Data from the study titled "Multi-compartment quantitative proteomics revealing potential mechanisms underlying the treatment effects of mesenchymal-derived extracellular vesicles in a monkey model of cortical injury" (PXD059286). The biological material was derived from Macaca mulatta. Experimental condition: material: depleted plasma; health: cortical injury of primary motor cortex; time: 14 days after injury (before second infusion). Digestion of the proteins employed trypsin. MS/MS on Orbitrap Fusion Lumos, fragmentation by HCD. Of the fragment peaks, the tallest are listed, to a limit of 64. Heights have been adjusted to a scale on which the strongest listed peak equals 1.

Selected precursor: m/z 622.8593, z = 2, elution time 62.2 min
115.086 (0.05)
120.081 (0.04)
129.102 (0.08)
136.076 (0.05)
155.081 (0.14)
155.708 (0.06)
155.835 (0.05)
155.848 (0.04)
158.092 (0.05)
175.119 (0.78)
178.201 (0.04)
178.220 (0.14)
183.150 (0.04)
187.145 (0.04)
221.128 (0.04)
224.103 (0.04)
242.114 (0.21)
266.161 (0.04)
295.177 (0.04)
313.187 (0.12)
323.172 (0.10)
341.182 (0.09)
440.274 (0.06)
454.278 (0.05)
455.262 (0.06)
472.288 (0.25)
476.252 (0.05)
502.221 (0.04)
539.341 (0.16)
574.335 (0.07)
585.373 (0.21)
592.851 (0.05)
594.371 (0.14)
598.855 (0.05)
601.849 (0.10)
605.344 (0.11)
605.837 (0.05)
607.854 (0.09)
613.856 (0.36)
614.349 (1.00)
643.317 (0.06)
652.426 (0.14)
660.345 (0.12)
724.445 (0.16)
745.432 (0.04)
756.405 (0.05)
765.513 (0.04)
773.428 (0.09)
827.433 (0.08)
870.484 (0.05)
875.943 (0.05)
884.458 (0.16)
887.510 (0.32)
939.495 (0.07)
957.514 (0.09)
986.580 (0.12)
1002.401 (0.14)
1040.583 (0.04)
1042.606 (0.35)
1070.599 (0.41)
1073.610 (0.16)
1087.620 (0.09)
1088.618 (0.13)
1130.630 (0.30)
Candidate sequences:
- PGSVYRLPSLR 0.99
Mods: none
Chemical formula: C56H93N17O15
Calculated mass: 1243.7037 Da
Precursor error: +0.3 ppm
Share of listed intensity explained: 71%
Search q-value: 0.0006
Specificity: one end was not made by the enzyme
Order not shown by the fragments: Y5-R6
Annotated peaks:
115.086 (0.05) <?>
120.081 (0.04) <?>
129.102 (0.08) <?>
136.076 (0.05) <imm. Y>
155.081 (0.14) <b2+>
155.708 (0.06) <?>
155.835 (0.05) <?>
155.848 (0.04) <?>
158.092 (0.05) <y1-NH3+>
175.119 (0.78) <y1+>
178.201 (0.04) <?>
178.220 (0.14) <?>
183.150 (0.04) <?>
187.145 (0.04) <?>
221.128 (0.04) <?>
224.103 (0.04) <b3-H2O+>
242.114 (0.21) <b3+>
266.161 (0.04) <?>
295.177 (0.04) <?>
313.187 (0.12) <a4+>
323.172 (0.10) <b4-H2O+>
341.182 (0.09) <b4+>
440.274 (0.06) <?>
454.278 (0.05) <y4-H2O+>
455.262 (0.06) <y4-NH3+>
472.288 (0.25) <y4+>
476.252 (0.05) <?>
502.221 (0.04) <?>
539.341 (0.16) <?>
574.335 (0.07) <y10++>
585.373 (0.21) <y5+>
592.851 (0.05) <?>
594.371 (0.14) <?>
598.855 (0.05) <?>
601.849 (0.10) <?>
605.344 (0.11) <?>
605.837 (0.05) <?>
607.854 (0.09) <?>
613.856 (0.36) <parent-H2O++>
614.349 (1.00) <parent-NH3++>
643.317 (0.06) <b6-NH3+>
652.426 (0.14) <?>
660.345 (0.12) <b6+>
724.445 (0.16) <y6-NH3+>
745.432 (0.04) <a7+>
756.405 (0.05) <b7-NH3+>
765.513 (0.04) <?>
773.428 (0.09) <b7+>
827.433 (0.08) <?>
870.484 (0.05) <b8+>
875.943 (0.05) <?>
884.458 (0.16) <?>
887.510 (0.32) <y7-NH3+>
939.495 (0.07) <b9-H2O+>
957.514 (0.09) <b9+>
986.580 (0.12) <y8-NH3+>
1002.401 (0.14) <?>
1040.583 (0.04) <?>
1042.606 (0.35) <a10+>
1070.599 (0.41) <b10+>
1073.610 (0.16) <y9-NH3+>
1087.620 (0.09) <?>
1088.618 (0.13) <?>
1130.630 (0.30) <y10-NH3+>